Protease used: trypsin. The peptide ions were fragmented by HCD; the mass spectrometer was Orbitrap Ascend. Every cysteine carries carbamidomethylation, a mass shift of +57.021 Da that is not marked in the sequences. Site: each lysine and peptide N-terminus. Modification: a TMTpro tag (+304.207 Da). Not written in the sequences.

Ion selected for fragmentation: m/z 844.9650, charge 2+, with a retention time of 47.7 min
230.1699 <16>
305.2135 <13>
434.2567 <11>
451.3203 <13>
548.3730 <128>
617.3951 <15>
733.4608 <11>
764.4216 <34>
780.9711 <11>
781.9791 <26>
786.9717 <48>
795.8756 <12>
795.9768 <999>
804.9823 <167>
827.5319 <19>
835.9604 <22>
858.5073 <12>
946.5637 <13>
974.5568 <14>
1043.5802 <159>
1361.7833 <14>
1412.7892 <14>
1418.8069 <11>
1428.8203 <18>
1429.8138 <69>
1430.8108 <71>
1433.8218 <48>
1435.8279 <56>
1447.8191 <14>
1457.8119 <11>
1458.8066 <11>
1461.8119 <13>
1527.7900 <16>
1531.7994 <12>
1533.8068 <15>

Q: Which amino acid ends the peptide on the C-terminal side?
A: K = lysine.

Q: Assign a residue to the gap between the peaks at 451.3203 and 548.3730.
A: Gap: 97.0527 | Match: proline (P) | Residue mass: 97.0528

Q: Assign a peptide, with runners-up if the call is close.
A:
#1 SSERPLS(ph)PK: 0.99

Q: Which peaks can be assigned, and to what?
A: cleaved tag at 305.21; y_1 at 451.32; y_2 at 548.37; y_3-H3PO4 at 617.40; b_4 at 764.42; p-H3PO4++ at 795.98; y_5-H3PO4 at 827.53; p-H2O++ at 835.96; a_6 at 946.56; b_6 at 974.56; b_7-H3PO4 at 1043.58